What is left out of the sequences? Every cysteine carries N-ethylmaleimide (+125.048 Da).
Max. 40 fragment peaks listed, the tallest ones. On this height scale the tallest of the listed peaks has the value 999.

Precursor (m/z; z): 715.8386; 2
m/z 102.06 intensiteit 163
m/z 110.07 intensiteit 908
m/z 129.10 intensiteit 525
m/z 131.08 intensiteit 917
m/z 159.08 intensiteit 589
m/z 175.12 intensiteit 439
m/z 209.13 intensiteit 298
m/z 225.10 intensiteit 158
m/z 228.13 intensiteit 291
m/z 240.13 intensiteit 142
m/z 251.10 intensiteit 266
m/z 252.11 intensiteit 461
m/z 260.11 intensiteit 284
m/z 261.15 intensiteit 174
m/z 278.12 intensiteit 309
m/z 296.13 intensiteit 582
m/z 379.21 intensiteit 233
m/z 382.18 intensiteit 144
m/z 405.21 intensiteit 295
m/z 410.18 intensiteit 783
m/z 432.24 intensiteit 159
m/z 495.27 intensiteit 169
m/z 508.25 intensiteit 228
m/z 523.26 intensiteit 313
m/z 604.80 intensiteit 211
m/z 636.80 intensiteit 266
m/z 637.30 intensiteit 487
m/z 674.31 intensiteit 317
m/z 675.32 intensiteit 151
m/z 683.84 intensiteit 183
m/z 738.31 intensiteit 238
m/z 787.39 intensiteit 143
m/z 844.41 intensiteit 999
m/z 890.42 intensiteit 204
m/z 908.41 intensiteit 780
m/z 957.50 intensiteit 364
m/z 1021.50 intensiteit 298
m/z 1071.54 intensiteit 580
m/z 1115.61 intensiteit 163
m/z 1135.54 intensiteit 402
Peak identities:
  175.12 y1 +R
  405.21 y3 +TE
  738.31 y6 +AM(+15.99)D
  908.41 y8 +GI
  1021.50 y9 +I
  1135.54 y10 +N
  636.80 y11^2+ +H
  159.08 b2 +AS
  296.13 b3 +H
  410.18 b4 +N
  523.26 b5 +I
  674.31 y6-64
  844.41 y8-64
  957.50 y9-64
  1071.54 y10-64
  604.80 y11-64^2+
  278.12 b3-18
  131.08 a2
  382.18 a4
  495.27 a5
  683.84 precursor-64^2+
  225.10 int(SH)
  228.13 int(NI)
  252.11 int(HN)
  102.06 E immonium
  110.07 H immonium
Interpretation: ASHNIGIAM(+15.99)DTER (very strong)
Modifications: oxidation on M9; Chemical formula: C57H95N19O22S; Calculated mass: 1429.6620 Da; Precursor error: +0.5 ppm; Backbone bonds with an ion: 7 of 12; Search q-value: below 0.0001; Source protein: Dihydrolipoamide acetyltransferase component of pyruvate dehydrogenase complex (Dbt, F7EMY8); Location: 340-352; Observed mass: 1429.663 Da; Order taken from the database: A1-S2, G6-I7, A8-D10, T11-E12

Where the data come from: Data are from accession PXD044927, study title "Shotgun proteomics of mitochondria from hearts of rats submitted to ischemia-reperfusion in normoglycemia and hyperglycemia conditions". Species of origin: Rattus norvegicus. Conditions of this sample: material: cardiac mitochondria; treatment: ex vivo ischemia-reperfusion; medium: hyperglycemic Krebs-Henseleit buffer. For digestion, trypsin was used. Acquisition instrument: Q Exactive HF.